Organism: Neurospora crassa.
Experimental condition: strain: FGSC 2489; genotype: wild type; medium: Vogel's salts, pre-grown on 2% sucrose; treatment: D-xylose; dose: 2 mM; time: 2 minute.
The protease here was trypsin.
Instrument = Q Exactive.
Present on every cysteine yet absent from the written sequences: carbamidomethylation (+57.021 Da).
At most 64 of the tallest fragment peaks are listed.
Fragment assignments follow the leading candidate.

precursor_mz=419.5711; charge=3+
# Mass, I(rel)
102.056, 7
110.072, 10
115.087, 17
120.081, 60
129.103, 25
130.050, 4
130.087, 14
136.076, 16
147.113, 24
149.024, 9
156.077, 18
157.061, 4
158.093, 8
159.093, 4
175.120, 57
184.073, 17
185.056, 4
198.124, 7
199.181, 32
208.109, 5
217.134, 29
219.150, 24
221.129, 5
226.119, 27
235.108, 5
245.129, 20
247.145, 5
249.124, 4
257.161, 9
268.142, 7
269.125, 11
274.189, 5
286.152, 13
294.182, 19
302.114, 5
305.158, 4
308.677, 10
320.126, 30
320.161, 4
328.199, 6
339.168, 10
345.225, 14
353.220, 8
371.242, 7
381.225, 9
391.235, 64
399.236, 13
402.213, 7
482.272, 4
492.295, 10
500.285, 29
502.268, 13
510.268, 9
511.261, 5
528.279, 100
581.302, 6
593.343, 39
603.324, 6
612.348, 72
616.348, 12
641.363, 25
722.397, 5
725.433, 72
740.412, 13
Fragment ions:
  102.056 a1
  120.081 Imm-F
  129.103 y1-H2O
  130.087 y1-NH3
  147.113 y1
  268.142 b2-H2O
  269.125 b2-NH3
  286.152 b2
  294.182 y2
  308.677 y5(2+)
  371.242 a3
  381.225 b3-H2O
  391.235 y3
  399.236 b3
  482.272 b8(2+)
  500.285 a4
  502.268 y4-NH3
  510.268 b4-H2O
  528.279 b4
  616.348 y5
  641.363 b5
Best candidate: ERLEIPQPFK
Match probability: 0.99
Molecular formula: C58H93N15O16
Calculated mass: 1255.6925 Da
Mass error: -0.8 ppm
Backbone bonds with an ion: 7 of 9
Taxon: Neurospora crassa
Observed mass: 1255.691 Da
Residues whose order the peaks leave open: E1-R2, P6-Q7